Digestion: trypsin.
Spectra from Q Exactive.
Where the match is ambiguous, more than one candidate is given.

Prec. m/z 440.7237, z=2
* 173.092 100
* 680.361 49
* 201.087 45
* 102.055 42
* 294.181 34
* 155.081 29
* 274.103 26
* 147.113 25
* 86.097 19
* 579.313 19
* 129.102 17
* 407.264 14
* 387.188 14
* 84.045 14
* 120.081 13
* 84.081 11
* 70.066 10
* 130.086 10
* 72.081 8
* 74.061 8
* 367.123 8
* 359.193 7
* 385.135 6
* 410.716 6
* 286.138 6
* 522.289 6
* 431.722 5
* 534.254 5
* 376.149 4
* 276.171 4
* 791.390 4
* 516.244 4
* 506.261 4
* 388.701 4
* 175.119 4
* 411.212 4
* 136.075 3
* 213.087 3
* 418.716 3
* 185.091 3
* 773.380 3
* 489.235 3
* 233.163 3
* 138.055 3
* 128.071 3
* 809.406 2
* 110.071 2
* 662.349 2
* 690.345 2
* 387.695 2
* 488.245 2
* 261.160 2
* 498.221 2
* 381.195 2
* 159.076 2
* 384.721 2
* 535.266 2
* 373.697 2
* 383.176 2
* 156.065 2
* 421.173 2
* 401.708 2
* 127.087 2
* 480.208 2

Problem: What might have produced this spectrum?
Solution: AETGDLFK (99%)

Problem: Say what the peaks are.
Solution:
y(1)	147.113
y(2)	294.181
y(3)	407.264
y(4)	522.289
y(5)	579.313
y(6)	680.361
y(7)	809.406
b(2)	201.087
y(1)-H2O	129.102
y(1)-NH3	130.086
y(2)-H2O	276.171
y(6)-H2O	662.349
y(7)-H2O	791.390
a(2)	173.092
parent-H2O++	431.722
int(TG)	159.076
int(LF-CO)	233.163
int(LF)	261.160
int(TGD)	274.103
int(GDL)	286.138
int(TGDL)	387.188
immonium T	74.061
immonium E-H2O	84.045
immonium K-NH3	84.081
immonium L/I	86.097
immonium E	102.055
immonium F	120.081

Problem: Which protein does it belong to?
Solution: Dipeptide/oligopeptide ABC transporter periplasmic protein (RAM_41245, A0A9R0P5V1), residues 41 to 48.

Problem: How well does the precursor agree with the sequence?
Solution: We calculate m/z 440.7242, so the error is -1.1 ppm.

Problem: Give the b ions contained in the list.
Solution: b2.